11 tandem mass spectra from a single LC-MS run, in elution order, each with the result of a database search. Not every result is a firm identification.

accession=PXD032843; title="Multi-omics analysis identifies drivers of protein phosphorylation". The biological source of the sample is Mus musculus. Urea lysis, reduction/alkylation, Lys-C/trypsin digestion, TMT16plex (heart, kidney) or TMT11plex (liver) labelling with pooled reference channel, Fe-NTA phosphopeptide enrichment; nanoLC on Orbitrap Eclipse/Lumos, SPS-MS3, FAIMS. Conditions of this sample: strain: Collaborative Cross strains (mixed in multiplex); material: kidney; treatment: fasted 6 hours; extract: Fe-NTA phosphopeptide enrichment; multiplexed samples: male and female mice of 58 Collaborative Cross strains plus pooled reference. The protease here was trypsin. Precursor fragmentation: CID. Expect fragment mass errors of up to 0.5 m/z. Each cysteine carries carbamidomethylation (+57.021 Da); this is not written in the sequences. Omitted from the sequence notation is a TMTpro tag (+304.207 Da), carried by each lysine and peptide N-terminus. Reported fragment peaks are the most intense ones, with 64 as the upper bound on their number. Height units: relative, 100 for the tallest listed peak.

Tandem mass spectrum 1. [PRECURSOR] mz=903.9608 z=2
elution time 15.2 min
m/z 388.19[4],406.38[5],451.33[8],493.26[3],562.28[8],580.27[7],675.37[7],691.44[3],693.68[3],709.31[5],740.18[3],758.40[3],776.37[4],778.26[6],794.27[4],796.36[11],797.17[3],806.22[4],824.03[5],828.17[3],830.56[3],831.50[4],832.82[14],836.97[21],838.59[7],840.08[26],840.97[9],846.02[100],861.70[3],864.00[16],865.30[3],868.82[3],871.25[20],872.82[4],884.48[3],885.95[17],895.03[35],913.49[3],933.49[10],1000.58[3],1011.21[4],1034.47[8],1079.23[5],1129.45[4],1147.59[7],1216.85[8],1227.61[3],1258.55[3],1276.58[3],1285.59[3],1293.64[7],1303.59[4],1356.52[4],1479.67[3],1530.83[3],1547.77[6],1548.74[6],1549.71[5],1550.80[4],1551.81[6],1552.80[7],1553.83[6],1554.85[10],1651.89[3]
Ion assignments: 451.33 [y_1], 493.26 [b_2], 580.27 [y_2], 675.37 [b_4-H3PO4], 691.44 [y_3-H2O], 709.31 [y_3], 776.37 [b_5-H3PO4], 796.36 [y_4], 797.17 [y_4 M+1], 895.03 [precursor-H2O 2+], 913.49 [b_6-H3PO4], 933.49 [y_5], 1000.58 [b_7-H3PO4], 1034.47 [y_6], 1129.45 [b_8-H3PO4], 1147.59 [y_7], 1227.61 [b_8], 1258.55 [b_9-H3PO4], 1303.59 [y_9-H3PO4], 1356.52 [b_9]
Assignment: TSS[+79.9663]LTHSEEK (95%)

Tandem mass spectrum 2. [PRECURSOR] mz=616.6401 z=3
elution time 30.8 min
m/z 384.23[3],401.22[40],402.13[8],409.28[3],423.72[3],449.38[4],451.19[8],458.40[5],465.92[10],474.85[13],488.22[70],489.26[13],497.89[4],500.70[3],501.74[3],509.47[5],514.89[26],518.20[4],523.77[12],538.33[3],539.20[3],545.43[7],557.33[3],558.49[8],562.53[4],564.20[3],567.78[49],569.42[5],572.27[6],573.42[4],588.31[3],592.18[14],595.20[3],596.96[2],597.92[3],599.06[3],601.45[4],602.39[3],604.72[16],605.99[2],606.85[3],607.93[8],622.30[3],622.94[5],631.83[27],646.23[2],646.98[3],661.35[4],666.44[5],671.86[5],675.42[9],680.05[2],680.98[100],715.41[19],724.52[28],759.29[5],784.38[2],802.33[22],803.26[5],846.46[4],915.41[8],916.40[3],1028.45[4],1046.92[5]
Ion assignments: 401.22 [y_3], 402.13 [y_3 M+1], 474.85 [b_7-H3PO4 2+], 488.22 [y_4], 489.26 [y_4 M+1], 514.89 [b_7-H2O 2+], 523.77 [b_7 2+], 545.43 [y_10 2+], 661.35 [b_4-H3PO4], 675.42 [b_11-H3PO4 2+], 680.98 [b_10 2+], 715.41 [y_6], 724.52 [b_11 2+], 759.29 [b_4], 802.33 [y_7], 803.26 [y_7 M+1], 846.46 [b_5], 915.41 [y_8 or b_6-H2O]
Assignment: TSS[+79.9663]VSSISQVSPER (50%) or TS[+79.9663]SVSSISQVSPER (30%) or T[+79.9663]SSVSSISQVSPER (15%) or TSSVS[+79.9663]SISQVSPER (5%)

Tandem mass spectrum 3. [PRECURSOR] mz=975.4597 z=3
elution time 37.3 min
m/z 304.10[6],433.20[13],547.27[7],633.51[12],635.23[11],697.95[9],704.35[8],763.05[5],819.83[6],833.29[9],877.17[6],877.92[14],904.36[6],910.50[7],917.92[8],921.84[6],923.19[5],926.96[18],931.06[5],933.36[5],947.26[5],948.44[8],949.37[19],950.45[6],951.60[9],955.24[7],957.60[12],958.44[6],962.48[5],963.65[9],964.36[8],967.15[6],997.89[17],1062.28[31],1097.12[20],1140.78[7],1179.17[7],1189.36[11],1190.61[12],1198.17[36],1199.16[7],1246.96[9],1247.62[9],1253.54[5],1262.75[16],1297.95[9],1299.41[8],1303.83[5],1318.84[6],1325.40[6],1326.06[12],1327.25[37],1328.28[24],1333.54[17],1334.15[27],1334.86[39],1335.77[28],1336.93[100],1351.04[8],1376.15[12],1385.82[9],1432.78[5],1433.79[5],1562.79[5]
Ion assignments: 304.10 [y_2], 433.20 [y_3], 547.27 [b_3], 633.51 [y_8-H3PO4 2+], 635.23 [y_5], 697.95 [y_9-H3PO4 2+], 704.35 [y_6-H3PO4], 833.29 [y_7-H3PO4], 948.44 [b_7], 997.89 [b_13 2+], 1062.28 [b_14 2+], 1189.36 [b_16 2+ or y_17 2+], 1190.61 [b_9], 1246.96 [b_17 2+], 1253.54 [y_18 2+], 1303.83 [b_10], 1432.78 [b_11], 1433.79 [b_11 M+1]
Assignment: GGQSNEALELEEKES[+79.9663]SDEER (70%) or GGQSNEALELEEKESS[+79.9663]DEER (25%)

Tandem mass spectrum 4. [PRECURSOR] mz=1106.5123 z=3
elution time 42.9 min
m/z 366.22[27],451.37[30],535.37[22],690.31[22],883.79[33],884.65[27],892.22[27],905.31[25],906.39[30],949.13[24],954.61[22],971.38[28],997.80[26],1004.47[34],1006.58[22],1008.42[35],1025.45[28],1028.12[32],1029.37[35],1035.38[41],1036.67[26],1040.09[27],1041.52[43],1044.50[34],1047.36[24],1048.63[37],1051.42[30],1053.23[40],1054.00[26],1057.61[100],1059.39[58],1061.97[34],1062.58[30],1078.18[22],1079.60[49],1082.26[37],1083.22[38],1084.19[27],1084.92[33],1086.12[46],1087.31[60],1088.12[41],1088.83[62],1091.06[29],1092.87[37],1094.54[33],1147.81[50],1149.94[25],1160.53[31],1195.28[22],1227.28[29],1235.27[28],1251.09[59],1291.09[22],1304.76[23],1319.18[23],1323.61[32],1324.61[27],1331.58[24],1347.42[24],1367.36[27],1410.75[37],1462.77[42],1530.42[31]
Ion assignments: 535.37 [b_2], 690.31 [y_7], 906.39 [y_9], 949.13 [y_18-H3PO4 2+], 954.61 [y_17 2+], 997.80 [y_18 2+], 1035.38 [y_10], 1047.36 [b_7], 1079.60 [y_19 2+], 1160.53 [b_8], 1323.61 [b_9], 1324.61 [b_9 M+1], 1410.75 [b_10]
Assignment: TEPEQGTLYSPEQTS[+79.9663]LHESEGSLGNSR (70%) or TEPEQGTLYSPEQT[+79.9663]SLHESEGSLGNSR (20%)

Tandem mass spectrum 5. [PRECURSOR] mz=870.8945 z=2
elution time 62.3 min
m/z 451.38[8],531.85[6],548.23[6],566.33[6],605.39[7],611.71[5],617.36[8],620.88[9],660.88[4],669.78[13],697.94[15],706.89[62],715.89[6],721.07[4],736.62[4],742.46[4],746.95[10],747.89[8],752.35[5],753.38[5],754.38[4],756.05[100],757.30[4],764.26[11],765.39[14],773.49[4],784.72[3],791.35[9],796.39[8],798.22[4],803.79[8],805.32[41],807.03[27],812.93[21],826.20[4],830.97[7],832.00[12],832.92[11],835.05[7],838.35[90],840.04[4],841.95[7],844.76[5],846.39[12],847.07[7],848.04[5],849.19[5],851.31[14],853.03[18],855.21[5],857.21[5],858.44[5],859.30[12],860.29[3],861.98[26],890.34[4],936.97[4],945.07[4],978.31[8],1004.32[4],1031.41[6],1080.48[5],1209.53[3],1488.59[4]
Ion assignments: 548.23 [b_2], 617.36 [b_3-H2O], 620.88 [b_8-H3PO4 2+], 669.78 [b_8 2+], 706.89 [b_10-H3PO4 2+], 756.05 [b_10 2+], 764.26 [b_4-H2O], 765.39 [b_4-NH3], 805.32 [b_11 2+], 851.31 [b_5-H3PO4], 861.98 [precursor-H2O 2+], 1080.48 [b_6], 1209.53 [b_7]
Assignment: RSSFS[+79.9663]MEEGDVL (35%) or RSS[+79.9663]FSMEEGDVL (35%) or RS[+79.9663]SFSMEEGDVL (25%)

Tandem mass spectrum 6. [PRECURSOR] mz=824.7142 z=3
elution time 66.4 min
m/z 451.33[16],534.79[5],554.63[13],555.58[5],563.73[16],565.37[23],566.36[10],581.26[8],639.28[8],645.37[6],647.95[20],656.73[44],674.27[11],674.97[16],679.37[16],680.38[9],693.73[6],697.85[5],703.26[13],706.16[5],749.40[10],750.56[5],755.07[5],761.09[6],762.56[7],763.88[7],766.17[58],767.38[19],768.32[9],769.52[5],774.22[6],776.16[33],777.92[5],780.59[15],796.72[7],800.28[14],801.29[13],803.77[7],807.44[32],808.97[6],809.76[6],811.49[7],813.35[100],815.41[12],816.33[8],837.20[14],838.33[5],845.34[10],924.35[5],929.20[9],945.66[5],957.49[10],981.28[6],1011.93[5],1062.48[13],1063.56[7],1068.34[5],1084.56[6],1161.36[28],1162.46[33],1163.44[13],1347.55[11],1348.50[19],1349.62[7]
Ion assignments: 451.33 [y_1], 534.79 [y_8 2+], 563.73 [y_9 2+], 565.37 [y_2], 656.73 [y_10 2+], 674.27 [b_8 2+], 679.37 [y_3], 680.38 [y_3 M+1], 693.73 [b_9-H2O 2+], 703.26 [b_9 2+], 706.16 [y_11 2+], 749.40 [y_4-NH3], 750.56 [y_4-NH3 M+1], 761.09 [b_4], 766.17 [y_4 or b_11-H2O 2+], 837.20 [y_5], 838.33 [y_5 M+1], 924.35 [y_6], 929.20 [b_5-H2O], 1062.48 [b_6], 1068.34 [y_8], 1161.36 [b_7], 1347.55 [b_8]
Assignment: SSDS[+79.9663]WDVWGSGSASNNK (40%) or SS[+79.9663]DSWDVWGSGSASNNK (40%) or S[+79.9663]SDSWDVWGSGSASNNK (15%)

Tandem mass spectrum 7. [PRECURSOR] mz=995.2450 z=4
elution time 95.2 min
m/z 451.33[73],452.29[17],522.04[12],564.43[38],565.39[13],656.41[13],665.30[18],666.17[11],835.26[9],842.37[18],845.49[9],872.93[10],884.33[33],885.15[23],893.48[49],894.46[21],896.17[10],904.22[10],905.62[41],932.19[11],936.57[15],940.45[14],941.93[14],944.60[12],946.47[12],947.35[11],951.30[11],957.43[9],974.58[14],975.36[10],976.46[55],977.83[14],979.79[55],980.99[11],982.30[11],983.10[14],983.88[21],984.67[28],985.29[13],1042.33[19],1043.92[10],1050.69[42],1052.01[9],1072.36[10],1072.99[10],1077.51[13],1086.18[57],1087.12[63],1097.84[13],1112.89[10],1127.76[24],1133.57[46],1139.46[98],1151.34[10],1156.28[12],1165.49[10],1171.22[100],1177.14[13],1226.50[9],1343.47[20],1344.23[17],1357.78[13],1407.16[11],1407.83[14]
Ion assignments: 451.33 [y_1], 452.29 [y_1 M+1], 564.43 [y_2], 565.39 [y_2 M+1], 665.30 [y_3], 893.48 [b_13 2+], 944.60 [b_15-H3PO4 2+ or b_6-H3PO4], 1042.33 [b_6], 1050.69 [b_16 2+], 1086.18 [b_17 2+], 1139.46 [b_7], 1226.50 [b_8]
Assignment: RLS[+79.9663]ATEPSDEDTVSLNAPMSNIVEEDQTIK (30%) or RLSATEPS[+79.9663]DEDTVSLNAPMSNIVEEDQTIK (15%) or RLSAT[+79.9663]EPSDEDTVSLNAPMSNIVEEDQTIK (15%) or RLSATEPSDEDT[+79.9663]VSLNAPMSNIVEEDQTIK (15%)

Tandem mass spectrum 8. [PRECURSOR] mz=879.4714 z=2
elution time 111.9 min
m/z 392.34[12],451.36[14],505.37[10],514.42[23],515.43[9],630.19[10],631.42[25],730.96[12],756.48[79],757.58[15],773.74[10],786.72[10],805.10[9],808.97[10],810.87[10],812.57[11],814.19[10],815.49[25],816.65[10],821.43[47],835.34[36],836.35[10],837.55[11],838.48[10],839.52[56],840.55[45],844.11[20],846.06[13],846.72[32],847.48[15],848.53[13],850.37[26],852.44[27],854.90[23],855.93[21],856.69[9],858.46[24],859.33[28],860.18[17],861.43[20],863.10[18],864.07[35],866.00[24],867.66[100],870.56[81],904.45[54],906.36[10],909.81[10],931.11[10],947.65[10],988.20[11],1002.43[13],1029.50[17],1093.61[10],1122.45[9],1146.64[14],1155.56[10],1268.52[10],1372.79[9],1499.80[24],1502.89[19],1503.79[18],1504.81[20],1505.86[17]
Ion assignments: 392.34 [b_1], 505.37 [b_2], 514.42 [y_4], 515.43 [y_4 M+1], 631.42 [b_4-H3PO4], 756.48 [y_6], 757.58 [y_6 M+1], 870.56 [precursor-H2O 2+], 904.45 [b_7-H3PO4], 1002.43 [b_7], 1029.50 [y_9], 1146.64 [b_9-H3PO4], 1155.56 [y_11-H3PO4], 1372.79 [b_11-H3PO4]
Assignment: SLGS[+79.9663]SADLELLLR (90%) or SLGSS[+79.9663]ADLELLLR (5%)

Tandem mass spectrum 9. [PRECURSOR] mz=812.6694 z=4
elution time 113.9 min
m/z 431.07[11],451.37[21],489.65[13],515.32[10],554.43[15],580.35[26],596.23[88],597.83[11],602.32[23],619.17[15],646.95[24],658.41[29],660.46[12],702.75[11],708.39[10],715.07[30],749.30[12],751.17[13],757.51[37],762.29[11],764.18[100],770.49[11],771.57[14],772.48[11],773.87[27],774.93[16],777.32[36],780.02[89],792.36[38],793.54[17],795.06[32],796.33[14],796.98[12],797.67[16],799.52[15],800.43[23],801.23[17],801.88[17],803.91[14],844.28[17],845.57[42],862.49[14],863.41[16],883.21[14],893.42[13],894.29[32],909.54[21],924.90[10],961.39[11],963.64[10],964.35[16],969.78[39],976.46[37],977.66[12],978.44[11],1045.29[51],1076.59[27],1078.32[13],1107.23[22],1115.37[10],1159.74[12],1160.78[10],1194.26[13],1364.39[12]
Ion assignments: 515.32 [y_5], 580.35 [y_11 2+], 596.23 [y_14 3+], 602.32 [y_6], 715.07 [y_7], 757.51 [y_18 3+], 780.02 [b_11-H3PO4 2+], 792.36 [b_4], 793.54 [b_4 M+1], 796.33 [y_12 2+], 862.49 [y_8], 893.42 [y_14 2+], 961.39 [y_9], 1045.29 [b_12 2+], 1107.23 [b_6], 1159.74 [y_11], 1160.78 [y_11 M+1], 1194.26 [b_7], 1364.39 [b_9-H3PO4]
Assignment: DDQEWESTS[+79.9663]PPKPTVFISGVIAR (85%) or DDQEWEST[+79.9663]SPPKPTVFISGVIAR (10%)

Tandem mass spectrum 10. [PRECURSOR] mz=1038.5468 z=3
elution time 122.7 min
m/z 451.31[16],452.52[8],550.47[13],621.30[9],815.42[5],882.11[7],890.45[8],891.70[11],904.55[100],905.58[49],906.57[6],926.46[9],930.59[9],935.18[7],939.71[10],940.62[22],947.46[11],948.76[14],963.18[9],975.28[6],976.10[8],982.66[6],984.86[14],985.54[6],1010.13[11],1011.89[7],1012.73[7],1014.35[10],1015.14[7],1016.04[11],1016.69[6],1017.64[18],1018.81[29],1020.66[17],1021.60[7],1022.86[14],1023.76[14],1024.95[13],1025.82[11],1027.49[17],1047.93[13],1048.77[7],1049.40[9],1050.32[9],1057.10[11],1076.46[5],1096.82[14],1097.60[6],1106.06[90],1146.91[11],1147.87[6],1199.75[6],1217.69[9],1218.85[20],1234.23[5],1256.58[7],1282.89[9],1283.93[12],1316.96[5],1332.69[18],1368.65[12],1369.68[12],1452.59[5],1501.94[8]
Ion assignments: 451.31 [y_1], 550.47 [y_2], 621.30 [y_3], 890.45 [b_14-H2O 2+], 904.55 [y_5], 905.58 [y_5 M+1], 947.46 [b_6-H3PO4], 984.86 [b_16 2+], 1017.64 [y_6], 1027.49 [b_6-H2O], 1049.40 [b_17 2+], 1199.75 [y_8-H2O], 1217.69 [y_8], 1282.89 [b_21 2+ or y_22-H3PO4 2+], 1368.65 [b_9], 1369.68 [b_9 M+1]
Assignment: FHDSSS[+79.9663]PLLTSGPSVAELPWAVK (45%) or FHDS[+79.9663]SSPLLTSGPSVAELPWAVK (20%) or FHDSS[+79.9663]SPLLTSGPSVAELPWAVK (15%) or FHDSSSPLLTSGPS[+79.9663]VAELPWAVK (10%)

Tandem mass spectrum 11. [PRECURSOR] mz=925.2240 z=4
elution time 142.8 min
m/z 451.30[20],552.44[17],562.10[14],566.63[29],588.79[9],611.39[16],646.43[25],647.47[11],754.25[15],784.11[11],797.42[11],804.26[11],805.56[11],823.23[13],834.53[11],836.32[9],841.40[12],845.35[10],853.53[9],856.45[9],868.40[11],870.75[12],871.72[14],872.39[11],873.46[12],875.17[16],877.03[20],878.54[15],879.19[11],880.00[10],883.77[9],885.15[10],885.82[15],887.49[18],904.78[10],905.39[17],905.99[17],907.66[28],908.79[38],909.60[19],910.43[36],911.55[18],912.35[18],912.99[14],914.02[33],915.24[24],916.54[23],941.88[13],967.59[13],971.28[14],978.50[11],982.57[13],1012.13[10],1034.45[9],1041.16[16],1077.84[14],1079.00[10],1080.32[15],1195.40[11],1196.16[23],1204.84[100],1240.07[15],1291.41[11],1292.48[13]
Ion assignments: 451.30 [y_1], 552.44 [y_2], 834.53 [y_4], 1034.45 [y_6], 1041.16 [b_19 2+]
Assignment: SMSETGTAAAPGVSSELLSVAAQTLLSS[+79.9663]DTK (20%) or SMSETGTAAAPGVSSELLSVAAQTLLS[+79.9663]SDTK (15%) or SMS[+79.9663]ETGTAAAPGVSSELLSVAAQTLLSSDTK (15%) or S[+79.9663]MSETGTAAAPGVSSELLSVAAQTLLSSDTK (10%)